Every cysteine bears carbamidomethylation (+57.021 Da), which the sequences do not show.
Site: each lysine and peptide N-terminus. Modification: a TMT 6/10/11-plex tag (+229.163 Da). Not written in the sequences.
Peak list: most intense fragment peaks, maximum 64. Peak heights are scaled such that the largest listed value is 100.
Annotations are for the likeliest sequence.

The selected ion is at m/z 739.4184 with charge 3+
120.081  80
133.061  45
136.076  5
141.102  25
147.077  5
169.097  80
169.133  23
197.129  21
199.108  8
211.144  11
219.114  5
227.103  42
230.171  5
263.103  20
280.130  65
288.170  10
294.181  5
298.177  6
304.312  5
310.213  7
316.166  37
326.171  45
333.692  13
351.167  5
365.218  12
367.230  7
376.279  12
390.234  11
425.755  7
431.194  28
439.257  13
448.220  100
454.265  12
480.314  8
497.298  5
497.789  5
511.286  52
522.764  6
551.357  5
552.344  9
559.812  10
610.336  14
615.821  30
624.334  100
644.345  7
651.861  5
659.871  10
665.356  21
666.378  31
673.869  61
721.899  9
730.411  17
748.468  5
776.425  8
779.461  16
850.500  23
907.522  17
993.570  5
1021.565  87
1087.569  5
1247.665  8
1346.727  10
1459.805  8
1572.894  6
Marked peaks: 133.061 (y1 +N) | 280.130 (y2 +F) | 351.167 (y3 +A) | 448.220 (y4 +P) | 644.345 (y6 +PV) | 367.230 (b1 +H) | 480.314 (b2 +I) | 551.357 (b3 +A) | 666.378 (b4 +D) | 333.692 (b4²⁺) | 779.461 (b5 +L) | 390.234 (b5²⁺) | 850.500 (b6 +A) | 425.755 (b6²⁺) | 907.522 (b7 +G) | 454.265 (b7²⁺) | 1021.565 (b8 +N) | 511.286 (b8²⁺) | 559.812 (b9²⁺ +P) | 1247.665 (b10 +E) | 624.334 (b10²⁺) | 1346.727 (b11 +V) | 673.869 (b11²⁺) | 1459.805 (b12 +I) | 730.411 (b12²⁺) | 1572.894 (b13 +L) | 263.103 (y2-NH3) | 431.194 (y4-NH3) | 615.821 (b10-NH3²⁺) | 665.356 (b11-NH3²⁺) | 721.899 (b12-NH3²⁺) | 993.570 (a8) | 141.102 (internal-PA-CO) | 169.097 (internal-PA) | 169.133 (internal-PV-CO) | 197.129 (internal-PV) | 199.108 (internal-PE-CO) | 211.144 (internal-LP) | 219.114 (internal-AF) | 227.103 (internal-PE) | 294.181 (internal-PVP) | 310.213 (internal-LPV) | 316.166 (internal-PAF) | 326.171 (internal-PEV) | 365.218 (internal-PVPA) | 439.257 (internal-PEVI) | 552.344 (internal-PEVIL) | 120.081 (imm(F)) | 230.171 (intact tag)
Ranked matches:
1) HIADLAGNPEVILPVPAFN (0.99)
Modified residues: only the fixed ones | Chemical formula: C100[13C]4H163N24[15N]O28 | Mass error: +5.9 ppm | Matched intensity: 92% | Cleavages seen: 17 of 18 | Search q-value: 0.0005 | Termini: one end was not made by the enzyme | Residues the ladder does not order: P14-V15

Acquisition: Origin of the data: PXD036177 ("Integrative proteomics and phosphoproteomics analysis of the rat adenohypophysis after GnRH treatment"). The sample under study is from Rattus norvegicus. Recorded for this sample: material: adenohypophysis; multiplexed conditions: negative control and GnRH (gonadorelin) treated. Digestion protease: trypsin. Tandem mass spectra were obtained on Q Exactive HF by means of HCD fragmentation.